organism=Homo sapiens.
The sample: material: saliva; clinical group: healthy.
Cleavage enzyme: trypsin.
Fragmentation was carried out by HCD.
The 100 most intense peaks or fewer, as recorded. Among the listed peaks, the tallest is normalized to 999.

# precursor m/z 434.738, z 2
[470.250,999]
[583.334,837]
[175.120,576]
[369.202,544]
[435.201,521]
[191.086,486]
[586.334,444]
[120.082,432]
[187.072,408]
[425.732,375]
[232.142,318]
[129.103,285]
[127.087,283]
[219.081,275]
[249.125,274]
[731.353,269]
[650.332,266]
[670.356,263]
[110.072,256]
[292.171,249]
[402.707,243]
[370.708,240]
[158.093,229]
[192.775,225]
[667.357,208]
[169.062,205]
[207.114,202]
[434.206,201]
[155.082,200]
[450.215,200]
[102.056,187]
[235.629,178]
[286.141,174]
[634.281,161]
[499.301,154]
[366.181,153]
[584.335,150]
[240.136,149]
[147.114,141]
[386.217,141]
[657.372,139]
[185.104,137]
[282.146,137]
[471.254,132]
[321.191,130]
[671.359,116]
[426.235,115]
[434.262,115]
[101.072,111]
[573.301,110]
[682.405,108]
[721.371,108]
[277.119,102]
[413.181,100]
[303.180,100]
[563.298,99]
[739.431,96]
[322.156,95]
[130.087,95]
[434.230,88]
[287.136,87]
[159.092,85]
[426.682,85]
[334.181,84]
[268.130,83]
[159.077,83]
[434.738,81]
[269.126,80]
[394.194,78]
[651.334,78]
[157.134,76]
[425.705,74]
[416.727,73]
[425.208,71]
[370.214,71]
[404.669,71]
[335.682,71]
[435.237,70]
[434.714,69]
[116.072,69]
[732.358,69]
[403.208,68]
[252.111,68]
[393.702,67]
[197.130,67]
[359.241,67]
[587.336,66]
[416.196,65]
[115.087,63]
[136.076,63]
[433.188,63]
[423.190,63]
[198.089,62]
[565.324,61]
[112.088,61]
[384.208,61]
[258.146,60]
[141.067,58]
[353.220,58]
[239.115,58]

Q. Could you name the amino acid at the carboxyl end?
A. The residue is arginine (R).

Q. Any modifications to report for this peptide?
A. Reportable modification: yes; deamidation on Q1.

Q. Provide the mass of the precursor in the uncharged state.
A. It is 867.461 Da, since (m/z − 1.00728) × 2 gives that value.

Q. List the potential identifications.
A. Q[Deamidated]GVLTHGR
ID confidence: secure

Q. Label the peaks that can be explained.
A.
102.056 → a1
110.072 → immonium H
112.088 → immonium R-NH3
158.093 → y1-NH3
159.077 → a2
169.062 → b2-H2O
175.120 → y1
187.072 → b2
232.142 → y2
235.629 → y4²⁺
258.146 → a3
268.130 → b3-H2O
286.141 → b3
292.171 → y5²⁺
369.202 → y3
370.214 → y7²⁺
425.732 → p-H2O²⁺
426.235 → p-H2O²⁺ isotope
434.738 → p²⁺
435.237 → p²⁺ isotope
470.250 → y4
471.254 → y4 isotope
565.324 → y5-H2O
583.334 → y5
584.335 → y5 isotope
682.405 → y6
739.431 → y7